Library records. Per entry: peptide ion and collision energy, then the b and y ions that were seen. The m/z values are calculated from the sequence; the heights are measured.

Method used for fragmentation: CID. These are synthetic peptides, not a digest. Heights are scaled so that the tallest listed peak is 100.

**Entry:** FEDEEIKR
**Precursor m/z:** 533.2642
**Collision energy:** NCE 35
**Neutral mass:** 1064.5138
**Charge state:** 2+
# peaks
175.119  10 "y1"
277.118  28 "b2"
303.214  10 "y2"
337.695  3 "y5++"
392.145  19 "b3"
395.209  53 "y6++"
416.298  19 "y3"
459.730  24 "y7++"
521.188  6 "b4"
545.341  21 "y4"
650.230  7 "b5"
674.383  28 "y5"
763.314  4 "b6"
789.410  100 "y6"
918.453  9 "y7"
//

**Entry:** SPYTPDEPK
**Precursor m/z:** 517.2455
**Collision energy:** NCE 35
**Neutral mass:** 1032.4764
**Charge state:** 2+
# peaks
185.092  14 "b2"
244.166  25 "y2"
244.621  7 "y4++"
293.148  5 "y5++"
343.671  2 "y6++"
348.155  16 "b3"
373.208  9 "y3"
425.203  23 "y7++"
449.203  39 "b4"
473.729  66 "y8++"
488.235  16 "y4"
546.256  5 "b5"
585.288  100 "y5"
661.283  23 "b6"
686.336  55 "y6"
790.325  32 "b7"
849.399  55 "y7"
887.378  5 "b8"
//

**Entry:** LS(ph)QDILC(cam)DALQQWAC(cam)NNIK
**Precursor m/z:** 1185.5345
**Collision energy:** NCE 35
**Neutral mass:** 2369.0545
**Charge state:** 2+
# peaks
374.240  2 "y3"
409.148  5 "b3"
488.283  17 "y4"
524.175  5 "b4"
637.259  6 "b5"
648.313  53 "y5"
719.350  71 "y6"
730.851  2 "y12++"
867.409  9 "y14++"
905.430  100 "y7"
910.374  10 "b7"
923.951  11 "y15++"
981.464  10 "y16++"
1025.401  14 "b8"
1033.488  81 "y8"
1045.493  7 "y17++"
1096.438  11 "b9"
1128.993  12 "y18++"
1161.547  61 "y9"
1209.522  4 "b10"
1274.631  39 "y10"
1337.581  7 "b11"
1345.668  54 "y11"
1460.695  45 "y12"
1465.639  10 "b12"
1620.726  51 "y13"
1651.719  9 "b13"
1722.756  7 "b14"
1733.810  51 "y14"
1846.894  5 "y15"
1882.786  5 "b15"
1961.921  9 "y16"
1996.829  1 "b16"
//

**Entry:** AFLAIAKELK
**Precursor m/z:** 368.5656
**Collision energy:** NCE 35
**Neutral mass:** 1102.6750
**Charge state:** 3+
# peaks
219.113  10 "b2"
260.197  4 "y2"
351.231  7 "y6++"
386.750  4 "y7++"
422.750  1 "b8++"
443.292  100 "y8++"
517.334  21 "y4"
//